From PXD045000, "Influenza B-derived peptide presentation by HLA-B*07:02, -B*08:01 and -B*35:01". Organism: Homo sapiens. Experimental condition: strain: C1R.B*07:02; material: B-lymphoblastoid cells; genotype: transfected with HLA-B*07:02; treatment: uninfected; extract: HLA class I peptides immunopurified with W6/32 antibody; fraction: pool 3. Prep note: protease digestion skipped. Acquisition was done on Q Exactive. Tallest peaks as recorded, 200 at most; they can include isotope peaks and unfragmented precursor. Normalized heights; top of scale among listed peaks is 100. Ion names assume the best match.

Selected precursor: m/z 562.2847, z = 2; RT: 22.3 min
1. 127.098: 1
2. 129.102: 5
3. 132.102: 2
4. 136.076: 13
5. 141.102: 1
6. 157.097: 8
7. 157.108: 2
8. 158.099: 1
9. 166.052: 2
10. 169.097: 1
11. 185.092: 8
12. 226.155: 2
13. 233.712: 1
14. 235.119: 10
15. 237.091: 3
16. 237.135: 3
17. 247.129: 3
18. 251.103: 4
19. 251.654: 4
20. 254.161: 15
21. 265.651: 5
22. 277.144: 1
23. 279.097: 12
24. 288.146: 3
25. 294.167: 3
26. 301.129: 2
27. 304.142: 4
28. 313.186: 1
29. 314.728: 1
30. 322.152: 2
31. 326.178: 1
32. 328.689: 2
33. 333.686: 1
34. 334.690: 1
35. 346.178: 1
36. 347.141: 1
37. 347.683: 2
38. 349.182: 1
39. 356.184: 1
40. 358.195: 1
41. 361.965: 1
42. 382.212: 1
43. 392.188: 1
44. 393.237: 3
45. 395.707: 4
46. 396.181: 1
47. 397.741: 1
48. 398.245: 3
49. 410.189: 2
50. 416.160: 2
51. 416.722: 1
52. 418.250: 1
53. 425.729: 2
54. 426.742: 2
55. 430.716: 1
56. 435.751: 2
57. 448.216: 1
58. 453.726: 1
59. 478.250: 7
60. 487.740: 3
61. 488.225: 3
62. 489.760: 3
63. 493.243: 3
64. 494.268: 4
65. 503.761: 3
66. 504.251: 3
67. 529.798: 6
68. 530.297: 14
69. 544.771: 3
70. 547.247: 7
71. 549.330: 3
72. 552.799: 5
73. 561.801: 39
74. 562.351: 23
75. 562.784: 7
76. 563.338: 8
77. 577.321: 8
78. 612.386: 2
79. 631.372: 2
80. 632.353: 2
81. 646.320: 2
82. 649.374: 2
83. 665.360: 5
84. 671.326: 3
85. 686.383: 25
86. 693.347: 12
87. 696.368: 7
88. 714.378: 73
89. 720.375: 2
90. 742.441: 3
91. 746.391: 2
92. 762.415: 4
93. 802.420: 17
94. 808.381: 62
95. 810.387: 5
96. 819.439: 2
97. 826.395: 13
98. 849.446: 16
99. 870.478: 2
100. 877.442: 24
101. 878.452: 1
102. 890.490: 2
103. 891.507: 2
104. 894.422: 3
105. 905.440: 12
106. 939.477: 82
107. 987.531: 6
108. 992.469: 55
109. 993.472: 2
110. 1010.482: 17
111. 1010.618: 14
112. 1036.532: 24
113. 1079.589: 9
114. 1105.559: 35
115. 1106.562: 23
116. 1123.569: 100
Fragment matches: 132.10 [y1 +L]; 247.13 [y2 +D]; 410.19 [y3 +Y]; 547.25 [y4 +H]; 646.32 [y5 +V]; 802.42 [y6 +R]; 939.48 [y7 +H]; 1036.53 [y8 +P]; 185.09 [b2 +SP]; 322.15 [b3 +H]; 478.25 [b4 +R]; 577.32 [b5 +V]; 714.38 [b6 +H]; 877.44 [b7 +Y]; 992.47 [b8 +D]; 304.14 [b3-H2O]; 696.37 [b6-H2O]; 349.18 [b6-NH3²⁺]; 430.72 [b7-NH3²⁺]; 488.23 [b8-NH3²⁺]; 157.10 [a2]; 686.38 [a6]; 849.45 [a7]; 1123.57 [parent]; 237.14 [VH internal]; 251.10 [YD-CO internal]; 279.10 [YD internal]; 294.17 [HR internal]; 301.13 [HY internal]; 393.24 [HRV internal]; 530.30 [HRVH internal]; 136.08 [imm. Y]; 158.10 [a2 13C]; 878.45 [b7 13C]; 993.47 [b8 13C]
Call: SPHRVHYDL (confident, 99%)
Formula: C50H74N16O14; Theoretical neutral mass: 1122.5570 Da; Precursor error: -2.0 ppm; Species: Homo sapiens; Observed mass: 1122.555 Da; Residues the ladder does not order: none
Probable second peptide in the scan: HPAVNLKQAM(ox) [z=2] - 166.05 [y1]; 235.12 [b2]; 237.09 [y2]; 493.24 [y4]; 632.35 [b6]; 720.38 [y6]; 819.44 [y7]; 987.53 [y9]